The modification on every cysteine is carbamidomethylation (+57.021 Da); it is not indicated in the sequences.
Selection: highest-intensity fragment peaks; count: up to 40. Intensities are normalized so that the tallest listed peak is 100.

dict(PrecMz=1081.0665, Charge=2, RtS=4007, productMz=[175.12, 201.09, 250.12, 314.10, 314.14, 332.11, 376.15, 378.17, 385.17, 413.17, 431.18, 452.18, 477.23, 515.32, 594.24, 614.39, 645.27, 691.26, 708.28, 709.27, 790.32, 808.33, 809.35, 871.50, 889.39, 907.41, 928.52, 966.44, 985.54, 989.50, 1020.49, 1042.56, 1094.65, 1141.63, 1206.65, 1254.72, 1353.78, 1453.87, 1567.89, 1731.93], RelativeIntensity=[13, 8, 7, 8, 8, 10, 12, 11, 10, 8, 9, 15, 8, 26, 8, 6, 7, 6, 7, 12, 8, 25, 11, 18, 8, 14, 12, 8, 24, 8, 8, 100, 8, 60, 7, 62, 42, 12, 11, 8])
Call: ESDVYDVVIVGGGPSGLSAAIR
Posterior probability: 0.99
Lower-ranked matches: -
Formula: C94H153N25O33
Calculated mass: 2160.1063 Da
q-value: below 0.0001
Precursor neutral mass: 2160.118 Da
Residues the ladder does not order: E1-D3, P14-I21
Fragment assignments:
ion	m/z
y1	175.12
b3-18	314.10
b3	332.11
internal DVY	378.17
b4-18	413.17
b4	431.18
internal VYDV	477.23
b5	594.24
b6-18	691.26
b6	709.27
b7-18	790.32
b7	808.33
y9	871.50
b8-18	889.39
b8	907.41
y10	928.52
y11	985.54
b9	1020.49
y12	1042.56
y13	1141.63
y14	1254.72
y15	1353.78
y17	1567.89

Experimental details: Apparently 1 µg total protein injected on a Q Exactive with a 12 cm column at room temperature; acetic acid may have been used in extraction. Protease: trypsin. Fragmentation = HCD.